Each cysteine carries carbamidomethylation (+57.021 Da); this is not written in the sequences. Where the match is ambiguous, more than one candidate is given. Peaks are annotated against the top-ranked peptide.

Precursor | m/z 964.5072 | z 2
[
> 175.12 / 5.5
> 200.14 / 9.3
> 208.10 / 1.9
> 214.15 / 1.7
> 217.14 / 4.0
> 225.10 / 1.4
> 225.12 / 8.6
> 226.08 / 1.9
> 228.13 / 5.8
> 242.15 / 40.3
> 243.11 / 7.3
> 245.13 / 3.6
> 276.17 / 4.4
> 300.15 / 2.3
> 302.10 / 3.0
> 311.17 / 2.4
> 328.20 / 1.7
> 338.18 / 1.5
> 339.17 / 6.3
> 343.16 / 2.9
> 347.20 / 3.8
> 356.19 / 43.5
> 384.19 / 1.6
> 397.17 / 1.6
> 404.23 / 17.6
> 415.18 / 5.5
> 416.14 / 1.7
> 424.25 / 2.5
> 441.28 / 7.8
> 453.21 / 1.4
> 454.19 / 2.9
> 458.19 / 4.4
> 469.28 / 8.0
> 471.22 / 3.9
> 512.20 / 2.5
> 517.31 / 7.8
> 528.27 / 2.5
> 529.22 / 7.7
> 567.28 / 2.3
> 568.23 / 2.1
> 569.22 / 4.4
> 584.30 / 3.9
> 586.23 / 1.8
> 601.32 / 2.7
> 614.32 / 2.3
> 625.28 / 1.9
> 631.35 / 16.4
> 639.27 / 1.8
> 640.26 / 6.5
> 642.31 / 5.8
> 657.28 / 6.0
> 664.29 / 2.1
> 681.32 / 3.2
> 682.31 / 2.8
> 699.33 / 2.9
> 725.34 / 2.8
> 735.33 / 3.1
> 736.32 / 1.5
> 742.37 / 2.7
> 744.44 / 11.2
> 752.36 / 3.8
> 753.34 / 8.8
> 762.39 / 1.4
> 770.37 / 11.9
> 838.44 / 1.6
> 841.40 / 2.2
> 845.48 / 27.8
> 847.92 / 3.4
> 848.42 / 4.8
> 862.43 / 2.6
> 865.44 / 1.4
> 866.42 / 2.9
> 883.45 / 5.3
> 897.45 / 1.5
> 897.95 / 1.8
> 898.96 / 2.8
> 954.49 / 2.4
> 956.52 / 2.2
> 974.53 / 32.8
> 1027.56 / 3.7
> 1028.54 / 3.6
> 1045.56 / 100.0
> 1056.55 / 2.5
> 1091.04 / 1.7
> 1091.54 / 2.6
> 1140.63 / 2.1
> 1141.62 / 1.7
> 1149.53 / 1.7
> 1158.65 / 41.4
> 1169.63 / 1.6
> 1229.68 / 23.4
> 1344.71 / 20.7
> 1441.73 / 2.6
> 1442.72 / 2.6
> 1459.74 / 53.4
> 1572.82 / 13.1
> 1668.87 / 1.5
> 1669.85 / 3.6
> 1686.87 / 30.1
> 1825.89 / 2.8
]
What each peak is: 175.12 [y1]; 276.17 [y2]; 347.20 [y3]; 404.23 [y4]; 517.31 [y5]; 631.35 [y6]; 744.44 [y7]; 845.48 [y8]; 974.53 [y9]; 1045.56 [y10]; 1158.65 [y11]; 1229.68 [y12]; 1344.71 [y13]; 1459.74 [y14]; 1572.82 [y15]; 1686.87 [y16]; 242.15 [b2]; 356.19 [b3]; 469.28 [b4]; 584.30 [b5]; 699.33 [b6]; 770.37 [b7]; 883.45 [b8]; 954.49 [b9]; 614.32 [y6-NH3]; 956.52 [y9-H2O]; 1027.56 [y10-H2O]; 1028.54 [y10-NH3]; 1140.63 [y11-H2O]; 1141.62 [y11-NH3]; 1441.73 [y14-H2O]; 1442.72 [y14-NH3]; 1668.87 [y16-H2O]; 1669.85 [y16-NH3]; 898.96 [y17-H2O(2+)]; 225.12 [b2-NH3]; 338.18 [b3-H2O]; 339.17 [b3-NH3]; 567.28 [b5-NH3]; 681.32 [b6-H2O]; 682.31 [b6-NH3]; 752.36 [b7-H2O]; 753.34 [b7-NH3]; 865.44 [b8-H2O]; 866.42 [b8-NH3]; 214.15 [a2]; 328.20 [a3]; 441.28 [a4]; 742.37 [a7]; 200.14 [NI-CO internal]; 228.13 [NI internal]; 243.11 [QN internal]; 300.15 [DAI internal]; 302.10 [DDA internal]; 343.16 [NID internal]; 415.18 [IDDA internal]; 458.19 [NIDD internal]; 471.22 [QNID internal]
Possible peptides:
1. IQNIDDAIAETLNLGATR (prob. 0.99)
Mods: none
Elemental formula: C81H138N24O30
Precursor error: -0.6 ppm

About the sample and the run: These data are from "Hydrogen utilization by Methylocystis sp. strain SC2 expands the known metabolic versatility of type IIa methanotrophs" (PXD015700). The biological material was derived from Methylocystis hydrogenophila. Digest: trypsin. These spectra were measured on Q Exactive.